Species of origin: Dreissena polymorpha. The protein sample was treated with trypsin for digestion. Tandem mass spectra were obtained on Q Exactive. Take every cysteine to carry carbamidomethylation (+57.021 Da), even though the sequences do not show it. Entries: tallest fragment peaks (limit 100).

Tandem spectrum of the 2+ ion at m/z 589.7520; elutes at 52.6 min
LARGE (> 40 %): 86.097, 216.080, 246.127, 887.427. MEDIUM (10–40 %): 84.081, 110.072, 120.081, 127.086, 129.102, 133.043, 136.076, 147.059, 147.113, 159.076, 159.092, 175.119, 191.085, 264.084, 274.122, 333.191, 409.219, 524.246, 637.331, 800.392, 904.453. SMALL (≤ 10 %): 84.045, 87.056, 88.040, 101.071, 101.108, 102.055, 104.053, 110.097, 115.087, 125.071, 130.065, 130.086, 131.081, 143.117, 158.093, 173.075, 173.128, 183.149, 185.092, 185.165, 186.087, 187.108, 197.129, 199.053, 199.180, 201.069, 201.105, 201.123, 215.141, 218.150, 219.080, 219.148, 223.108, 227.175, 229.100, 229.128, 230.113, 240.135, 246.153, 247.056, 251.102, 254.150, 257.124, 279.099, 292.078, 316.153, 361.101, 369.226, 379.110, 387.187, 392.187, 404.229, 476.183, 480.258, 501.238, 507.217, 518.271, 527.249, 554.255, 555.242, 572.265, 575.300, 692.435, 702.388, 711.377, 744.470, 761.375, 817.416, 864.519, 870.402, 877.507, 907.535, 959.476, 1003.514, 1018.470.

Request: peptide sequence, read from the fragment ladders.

The precursor appears at m/z 589.7520 with charge 2+; its neutral mass is 1177.489 Da.

We read the y series from the C-terminus, starting from water plus a proton (19.018):
y1 175.119: +156.101 = R
y2 246.153: +71.034 = A
y3 409.219: +163.066 = Y
y4 524.246: +115.027 = D
y5 637.331: +113.085 = L/I
y6 800.392: +163.061 = Y
y7 887.427: +87.035 = S
y8 1018.470: +131.043 = M
Gap from the last y ion to MH+: 160.03 = C(+57.02)

From the N-terminus, the b series, with one proton (1.007) as its origin:
b2 292.078: +291.071 = tentatively C(+57.02) + M, order unknown
b3 379.110: +87.032 = S

The spectrum matches CMSYLDYAR, whose calculated mass is 1177.490 Da. Caveat: nothing in these steps tells L from I.

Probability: 0.99
What each peak is:
- 887.427: y(7)
- 86.097: immonium L/I
- 409.219: y(3)
- 175.119: y(1)
- 136.076: immonium Y
- 264.084: a(2)
- 133.043: a(1)
- 637.331: y(5)
- 800.392: y(6)
- 524.246: y(4)
- 379.110: b(3)
- 292.078: b(2)
- 1018.470: y(8)
- 361.101: b(3)-H2O
- 158.093: y(1)-NH3
- 246.153: y(2)
- 555.242: internal YLDY
- 104.053: immonium M
- 88.040: immonium D
- 507.217: y(4)-NH3
- 229.128: y(2)-NH3
- 870.402: y(7)-NH3